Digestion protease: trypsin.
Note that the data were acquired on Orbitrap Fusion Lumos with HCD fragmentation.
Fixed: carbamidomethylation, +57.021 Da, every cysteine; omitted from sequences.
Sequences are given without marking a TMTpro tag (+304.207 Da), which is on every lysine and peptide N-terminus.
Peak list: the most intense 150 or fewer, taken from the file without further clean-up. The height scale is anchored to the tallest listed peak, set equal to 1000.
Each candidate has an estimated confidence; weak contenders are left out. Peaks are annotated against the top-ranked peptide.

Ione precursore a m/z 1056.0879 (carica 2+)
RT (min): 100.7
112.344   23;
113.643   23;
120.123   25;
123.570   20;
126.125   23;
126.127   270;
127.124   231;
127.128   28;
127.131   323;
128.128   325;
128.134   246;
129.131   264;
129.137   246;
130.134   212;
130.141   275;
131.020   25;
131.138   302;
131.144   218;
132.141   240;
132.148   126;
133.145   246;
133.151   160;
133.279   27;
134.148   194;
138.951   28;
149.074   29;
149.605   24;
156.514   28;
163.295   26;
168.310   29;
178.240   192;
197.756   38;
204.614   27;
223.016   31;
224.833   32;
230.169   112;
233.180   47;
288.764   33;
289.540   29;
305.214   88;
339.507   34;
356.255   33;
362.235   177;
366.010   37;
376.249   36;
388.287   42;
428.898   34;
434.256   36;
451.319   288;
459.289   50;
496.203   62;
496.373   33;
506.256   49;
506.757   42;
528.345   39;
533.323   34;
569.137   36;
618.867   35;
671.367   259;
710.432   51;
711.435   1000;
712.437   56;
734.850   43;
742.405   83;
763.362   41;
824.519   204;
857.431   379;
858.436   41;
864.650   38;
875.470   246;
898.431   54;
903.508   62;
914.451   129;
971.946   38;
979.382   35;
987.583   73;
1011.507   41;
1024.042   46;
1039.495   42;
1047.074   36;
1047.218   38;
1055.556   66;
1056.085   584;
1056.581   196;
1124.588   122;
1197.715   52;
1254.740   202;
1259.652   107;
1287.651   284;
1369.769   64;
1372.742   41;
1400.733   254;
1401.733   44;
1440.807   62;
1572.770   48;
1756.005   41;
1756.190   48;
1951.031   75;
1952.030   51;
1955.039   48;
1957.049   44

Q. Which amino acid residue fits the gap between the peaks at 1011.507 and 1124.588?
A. Observed difference: 113.081. Matching residue: leucine or isoleucine (L/I). Residue mass: 113.084.

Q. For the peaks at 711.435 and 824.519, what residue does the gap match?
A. A difference of 113.084 is observed; it matches leucine or isoleucine (L/I), residue mass 113.084.

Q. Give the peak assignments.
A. 126.125 (reporter ion) | 126.127 (reporter ion) | 127.124 (reporter ion) | 127.128 (reporter ion) | 127.131 (reporter ion) | 128.128 (reporter ion) | 128.134 (reporter ion) | 129.131 (reporter ion) | 129.137 (reporter ion) | 130.134 (reporter ion) | 130.141 (reporter ion) | 131.138 (reporter ion) | 131.144 (reporter ion) | 132.141 (reporter ion) | 132.148 (reporter ion) | 133.145 (reporter ion) | 133.151 (reporter ion) | 134.148 (reporter ion) | 305.214 (intact tag) | 362.235 (b(1)) | 451.319 (y(1)) | 459.289 (b(2)) | 496.203 (int. PPDAD) | 528.345 (a(3)) | 671.367 (b(4)) | 711.435 (y(3)) | 712.437 (y(3) isotope) | 742.405 (b(5)) | 824.519 (y(4)) | 857.431 (b(6)) | 858.436 (b(6) isotope) | 875.470 (y(13)++) | 914.451 (b(7)) | 987.583 (y(5)) | 1011.507 (b(8)) | 1047.074 (parent-H2O++) | 1056.085 (parent++) | 1056.581 (parent++ isotope) | 1124.588 (b(9)) | 1197.715 (y(7)) | 1254.740 (y(8)) | 1259.652 (a(10)) | 1287.651 (b(10)) | 1369.769 (y(9)) | 1372.742 (a(11)) | 1400.733 (b(11)) | 1401.733 (b(11) isotope) | 1440.807 (y(10))

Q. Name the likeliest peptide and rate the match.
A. GPPDADGPLYLPYK (confidence 99%)

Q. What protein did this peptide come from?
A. Ribosome-binding protein 1 (RRBP1, Q9P2E9), residues 638 to 651.